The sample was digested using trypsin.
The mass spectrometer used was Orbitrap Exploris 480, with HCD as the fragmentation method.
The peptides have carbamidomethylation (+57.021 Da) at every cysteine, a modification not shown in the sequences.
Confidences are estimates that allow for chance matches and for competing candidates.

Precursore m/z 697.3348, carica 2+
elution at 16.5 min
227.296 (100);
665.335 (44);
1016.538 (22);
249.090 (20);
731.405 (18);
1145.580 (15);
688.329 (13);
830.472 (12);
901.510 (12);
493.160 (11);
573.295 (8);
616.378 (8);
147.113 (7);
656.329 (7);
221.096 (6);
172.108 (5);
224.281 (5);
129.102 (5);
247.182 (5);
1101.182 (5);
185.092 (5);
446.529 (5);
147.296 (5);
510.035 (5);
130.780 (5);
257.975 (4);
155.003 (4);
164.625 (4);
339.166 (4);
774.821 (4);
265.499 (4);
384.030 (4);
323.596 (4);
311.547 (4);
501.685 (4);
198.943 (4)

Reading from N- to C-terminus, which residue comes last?
Residue: lysine (K).

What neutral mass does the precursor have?
1392.655 Da, i.e. (m/z − 1.00728) × 2.

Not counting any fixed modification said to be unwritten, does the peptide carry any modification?
Yes, namely oxidation on M1.

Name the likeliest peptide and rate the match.
M(ox)TEDAVDAERLK - 99%

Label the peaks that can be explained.
m/z 129.102: y1-H2O
m/z 147.113: y1
m/z 185.092: b2-CH4SO
m/z 221.096: a2
m/z 249.090: b2
m/z 493.160: b4
m/z 573.295: y10 2+
m/z 616.378: y5
m/z 665.335: p-CH4SO 2+
m/z 688.329: p-H2O 2+
m/z 731.405: y6
m/z 830.472: y7
m/z 901.510: y8
m/z 1016.538: y9
m/z 1145.580: y10

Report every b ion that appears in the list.
b2 and b4.